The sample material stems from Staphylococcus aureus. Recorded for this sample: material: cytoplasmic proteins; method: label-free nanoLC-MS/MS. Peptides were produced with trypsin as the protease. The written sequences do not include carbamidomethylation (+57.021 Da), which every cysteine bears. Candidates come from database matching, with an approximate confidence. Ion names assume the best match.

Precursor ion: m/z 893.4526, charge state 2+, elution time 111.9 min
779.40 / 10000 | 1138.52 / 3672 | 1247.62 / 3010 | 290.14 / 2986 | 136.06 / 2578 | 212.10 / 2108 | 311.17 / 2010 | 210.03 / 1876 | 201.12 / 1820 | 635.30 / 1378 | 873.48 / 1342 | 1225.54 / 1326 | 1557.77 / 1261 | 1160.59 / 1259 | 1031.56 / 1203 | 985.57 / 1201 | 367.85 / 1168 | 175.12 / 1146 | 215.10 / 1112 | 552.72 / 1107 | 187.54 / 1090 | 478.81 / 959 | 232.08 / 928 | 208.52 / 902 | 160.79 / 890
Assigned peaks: 175.12 -> y1+; 290.14 -> y2+; 873.48 -> y7+; 1031.56 -> y9+; 1160.59 -> y10+; 1247.62 -> y11+; 779.40 -> y14++; 201.12 -> a2+; 212.10 -> internal-PN; 311.17 -> internal-PNV
Rank 1: DIPNVSESALKNLDDR
Estimated confidence: probable, 90%
Mods: none
Chemical formula: C74H124N22O29
Theoretical neutral mass: 1784.8905 Da
Precursor error: +0.1 ppm
Bond coverage: 7 of 15
Protein match: DNA-directed RNA polymerase subunit beta (rpoB, Q932F8)
Organism: Staphylococcus aureus
Order not fixed by the main ion series: D1-I2, P3-V5, S8-A9, L10-D14